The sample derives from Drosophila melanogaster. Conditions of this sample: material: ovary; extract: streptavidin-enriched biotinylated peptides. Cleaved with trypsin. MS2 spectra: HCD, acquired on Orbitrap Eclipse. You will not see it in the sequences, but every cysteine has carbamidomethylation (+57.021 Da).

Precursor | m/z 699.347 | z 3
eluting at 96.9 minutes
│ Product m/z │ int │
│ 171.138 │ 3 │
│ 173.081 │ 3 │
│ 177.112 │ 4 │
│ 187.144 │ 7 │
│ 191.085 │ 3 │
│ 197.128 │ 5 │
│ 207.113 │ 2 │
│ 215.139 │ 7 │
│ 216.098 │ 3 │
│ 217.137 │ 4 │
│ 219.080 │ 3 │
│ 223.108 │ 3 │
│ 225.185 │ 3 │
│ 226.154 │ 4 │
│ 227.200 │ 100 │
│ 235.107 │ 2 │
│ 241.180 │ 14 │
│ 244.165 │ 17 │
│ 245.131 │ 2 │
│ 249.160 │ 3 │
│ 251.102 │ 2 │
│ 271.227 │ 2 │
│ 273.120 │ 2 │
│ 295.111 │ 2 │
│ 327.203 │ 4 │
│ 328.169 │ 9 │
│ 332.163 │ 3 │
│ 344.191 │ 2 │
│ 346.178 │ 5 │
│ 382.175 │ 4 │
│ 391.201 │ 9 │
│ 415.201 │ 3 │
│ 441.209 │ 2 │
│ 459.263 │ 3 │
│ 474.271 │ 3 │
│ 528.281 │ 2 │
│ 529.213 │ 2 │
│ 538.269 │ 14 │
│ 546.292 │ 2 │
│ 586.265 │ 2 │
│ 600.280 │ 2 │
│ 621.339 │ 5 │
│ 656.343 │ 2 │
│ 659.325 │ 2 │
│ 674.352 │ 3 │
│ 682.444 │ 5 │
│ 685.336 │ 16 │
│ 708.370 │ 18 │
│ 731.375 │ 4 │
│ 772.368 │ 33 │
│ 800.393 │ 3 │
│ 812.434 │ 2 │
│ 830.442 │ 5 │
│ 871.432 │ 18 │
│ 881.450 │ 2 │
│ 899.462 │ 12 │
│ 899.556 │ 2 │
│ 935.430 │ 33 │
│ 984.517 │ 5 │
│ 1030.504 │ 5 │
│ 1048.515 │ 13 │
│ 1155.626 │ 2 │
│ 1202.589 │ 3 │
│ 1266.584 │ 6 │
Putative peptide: ITMLSQGVSMLYSFFM(ox)PK
Reliability: confident
Monoisotopic mass: 2095.0192 Da
Backbone bonds with an ion: 14 of 17
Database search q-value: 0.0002
Protein: E1 ubiquitin-activating enzyme (Uba1, Q8T0L3)
Organism: Drosophila melanogaster
Observed mass: 2095.019 Da
Stretches of unproven order: I1-T2, S9-M10, P17-K18
Labelled peaks: 187.144 a_2+, 191.085 int SM-CO, 197.128 b_2-H2O+, 207.113 int SF-CO, 215.139 b_2+, 216.098 int SQ, 217.137 int ML-CO, 219.080 int SM, 223.108 int YS-CO, 226.154 y_2-H2O+, 235.107 int SF, 244.165 y_2+, 245.131 int ML, 251.102 int YS, 273.120 int SQG, 295.111 int FM(ox), 327.203 y_3-CH4SO+, 328.169 b_3-H2O+, 332.163 int MLS, 346.178 b_3+, 382.175 int SFF, 391.201 y_3+, 459.263 b_4+, 474.271 y_4-CH4SO+, 528.281 b_5-H2O+, 529.213 int SFFM(ox), 538.269 y_4+, 546.292 b_5+, 621.339 y_5-CH4SO+, 656.343 b_6-H2O+, 674.352 b_6+, 685.336 y_5+, 708.370 y_6-CH4SO+, 731.375 b_7+, 772.368 y_6+, 812.434 b_8-H2O+, 830.442 b_8+, 871.432 y_7-CH4SO+, 899.462 b_9-H2O+, 935.430 y_7+, 984.517 y_8-CH4SO+, 1030.504 b_10-H2O+, 1048.515 b_10+, 1202.589 y_10-CH4SO+, 1266.584 y_10+